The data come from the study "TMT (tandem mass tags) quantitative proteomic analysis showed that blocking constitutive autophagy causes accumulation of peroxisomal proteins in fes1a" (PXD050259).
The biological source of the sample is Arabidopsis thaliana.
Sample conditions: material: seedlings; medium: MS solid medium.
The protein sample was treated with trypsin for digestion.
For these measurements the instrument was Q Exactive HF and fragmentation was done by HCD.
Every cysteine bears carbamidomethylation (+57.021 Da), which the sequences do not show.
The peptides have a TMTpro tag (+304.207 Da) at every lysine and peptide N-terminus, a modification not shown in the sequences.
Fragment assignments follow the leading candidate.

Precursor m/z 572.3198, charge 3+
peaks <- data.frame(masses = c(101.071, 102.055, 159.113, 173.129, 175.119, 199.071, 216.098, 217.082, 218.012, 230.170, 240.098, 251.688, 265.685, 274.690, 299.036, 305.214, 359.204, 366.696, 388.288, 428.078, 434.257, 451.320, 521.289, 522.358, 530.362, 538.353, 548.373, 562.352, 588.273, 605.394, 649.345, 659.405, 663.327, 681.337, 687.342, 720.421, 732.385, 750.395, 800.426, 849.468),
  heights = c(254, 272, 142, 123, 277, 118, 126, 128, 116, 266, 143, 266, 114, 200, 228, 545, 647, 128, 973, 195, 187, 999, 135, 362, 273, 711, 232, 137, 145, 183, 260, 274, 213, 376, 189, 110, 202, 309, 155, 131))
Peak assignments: 451.320 y1 +K, 522.358 y2 +A, 434.257 b1 +E, 521.289 b2 +S, 649.345 b3 +Q, 750.395 b4 +T, 849.468 b5 +V, 732.385 b4-H2O, 101.071 imm. Q, 102.055 imm. E, 305.214 intact tag
Best match: ESQTVTNEAK - 0.99
PTMs: only the fixed ones
Error: -1.1 ppm
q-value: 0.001